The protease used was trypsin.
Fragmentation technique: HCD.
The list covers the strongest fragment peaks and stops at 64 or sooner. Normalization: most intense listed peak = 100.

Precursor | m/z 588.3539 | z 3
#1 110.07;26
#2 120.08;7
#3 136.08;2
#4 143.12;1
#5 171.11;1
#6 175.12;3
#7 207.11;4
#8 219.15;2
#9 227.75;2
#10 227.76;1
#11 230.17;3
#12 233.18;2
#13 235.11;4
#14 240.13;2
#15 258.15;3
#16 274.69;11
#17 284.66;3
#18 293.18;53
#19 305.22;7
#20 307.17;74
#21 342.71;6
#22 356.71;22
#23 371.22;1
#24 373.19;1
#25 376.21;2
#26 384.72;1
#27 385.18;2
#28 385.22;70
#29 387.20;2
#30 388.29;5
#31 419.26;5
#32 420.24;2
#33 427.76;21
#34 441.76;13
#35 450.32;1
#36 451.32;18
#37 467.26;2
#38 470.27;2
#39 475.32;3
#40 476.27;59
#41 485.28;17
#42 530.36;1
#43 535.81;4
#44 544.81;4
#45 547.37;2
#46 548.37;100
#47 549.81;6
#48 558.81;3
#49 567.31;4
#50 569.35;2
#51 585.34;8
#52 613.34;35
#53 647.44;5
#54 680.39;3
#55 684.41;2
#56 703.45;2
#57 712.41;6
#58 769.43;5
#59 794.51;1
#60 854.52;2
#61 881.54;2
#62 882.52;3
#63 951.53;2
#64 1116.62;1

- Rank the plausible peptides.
  1. (+304.21)-NGHVGISFVPK(+304.21): near certain

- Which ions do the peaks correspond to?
  548.37: y2 | 307.17: b3^2+ | 385.22: b5^2+ | 613.34: b3 | 110.07: imm H | 356.71: b4^2+ | 451.32: y1 | 485.28: b7^2+ | 441.76: b6^2+ | 274.69: y2^2+ | 585.34: a3 | 120.08: imm F | 305.22: cleaved tag | 712.41: b4 | 549.81: b8-18^2+ | 647.44: y3 | 419.26: b1 | 769.43: b5 | 235.11: internal SF | 207.11: internal SF-28 | 258.15: internal GIS | 882.52: b6 | 558.81: b8^2+ | 881.54: y5 | 684.41: a4 | 951.53: b7-18 | 240.13: internal GIS-18 | 376.21: b5-18^2+ | 854.52: a6 | 143.12: internal GI-28 | 794.51: y4 | 1116.62: b8 | 530.36: y2-18 | 171.11: internal GI